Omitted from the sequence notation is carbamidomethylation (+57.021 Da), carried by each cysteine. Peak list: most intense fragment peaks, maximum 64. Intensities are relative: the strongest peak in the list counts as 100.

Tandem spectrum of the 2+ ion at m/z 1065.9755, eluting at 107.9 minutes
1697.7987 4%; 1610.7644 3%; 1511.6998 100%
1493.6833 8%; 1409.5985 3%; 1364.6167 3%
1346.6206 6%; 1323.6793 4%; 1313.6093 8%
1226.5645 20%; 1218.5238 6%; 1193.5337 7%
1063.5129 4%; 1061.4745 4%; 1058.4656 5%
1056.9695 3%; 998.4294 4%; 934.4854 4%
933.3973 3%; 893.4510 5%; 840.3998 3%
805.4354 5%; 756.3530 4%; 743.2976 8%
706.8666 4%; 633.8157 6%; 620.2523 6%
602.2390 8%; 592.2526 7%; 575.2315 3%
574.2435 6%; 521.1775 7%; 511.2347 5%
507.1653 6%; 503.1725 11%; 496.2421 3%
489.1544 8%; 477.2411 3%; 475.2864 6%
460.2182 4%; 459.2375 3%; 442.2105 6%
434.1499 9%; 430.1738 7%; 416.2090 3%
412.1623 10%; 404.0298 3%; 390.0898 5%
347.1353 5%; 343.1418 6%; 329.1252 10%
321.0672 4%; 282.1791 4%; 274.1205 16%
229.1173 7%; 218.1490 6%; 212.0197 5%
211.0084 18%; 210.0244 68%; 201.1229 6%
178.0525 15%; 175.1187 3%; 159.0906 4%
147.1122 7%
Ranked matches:
  LCCSVPTSPATTICSSDKF, probability 99%
Modifications: only the fixed ones | Theoretical neutral mass: 2129.9432 Da | Mass error: -3.2 ppm | Share of listed intensity explained: 47% | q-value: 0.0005 | Neutral mass: 2129.936 Da | Cleavage: one end was not made by the enzyme | Residues whose order the peaks leave open: L1-C2, P6-T7, P9-A10, T11-I13, C14-S15, S16-F19
Peak labels: 274.1205 = b2, 321.0672 = internal CC, 329.1252 = internal CSV-H2O, 347.1353 = internal CSV, 434.1499 = b3, 496.2421 = y4, 503.1725 = b4-H2O, 507.1653 = internal CCSV, 521.1775 = b4, 592.2526 = a5, 602.2390 = b5-H2O, 620.2523 = b5, 743.2976 = y6, 756.3530 = y14²⁺, 840.3998 = y16-H2O²⁺, 1056.9695 = parent-H2O²⁺, 1058.4656 = y9, 1226.5645 = y11, 1313.6093 = y12, 1493.6833 = y14-H2O, 1511.6998 = y14, 1610.7644 = y15, 1697.7987 = y16

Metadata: The study covers Homo sapiens and Mus musculus. The digest was prepared with trypsin. The measurements were made on Q Exactive.